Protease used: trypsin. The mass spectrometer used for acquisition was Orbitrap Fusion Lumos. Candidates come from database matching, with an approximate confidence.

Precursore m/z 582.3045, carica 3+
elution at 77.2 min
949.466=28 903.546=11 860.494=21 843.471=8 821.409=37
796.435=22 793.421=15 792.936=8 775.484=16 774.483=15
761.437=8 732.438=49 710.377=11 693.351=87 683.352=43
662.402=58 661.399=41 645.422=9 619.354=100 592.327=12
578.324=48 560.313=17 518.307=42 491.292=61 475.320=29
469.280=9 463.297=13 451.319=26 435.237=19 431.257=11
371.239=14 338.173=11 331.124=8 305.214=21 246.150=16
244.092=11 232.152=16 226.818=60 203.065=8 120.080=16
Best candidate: (tmtpro)-WSDQQLTFLM(ox)R
Confidence: very strong, 99%
Other possibilities: none close
Molecular formula: C72[13C]7H122N18[15N]2O22S | Calculated monoisotopic mass: 1743.8939 Da | Precursor mass error: -1.3 ppm | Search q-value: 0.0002
Assignments: 619.354 -> y5-CH4SO, 693.351 -> b3, 491.292 -> b1, 732.438 -> y6-CH4SO, 578.324 -> b2, 683.352 -> y5, 518.307 -> y4-CH4SO, 821.409 -> b4, 949.466 -> b5, 796.435 -> y6, 860.494 -> y7-CH4SO, 305.214 -> tag ion, 435.237 -> y3, 560.313 -> b2-H2O, 120.080 -> F immonium, 371.239 -> y3-CH4SO, 463.297 -> a1, 331.124 -> internal SDQ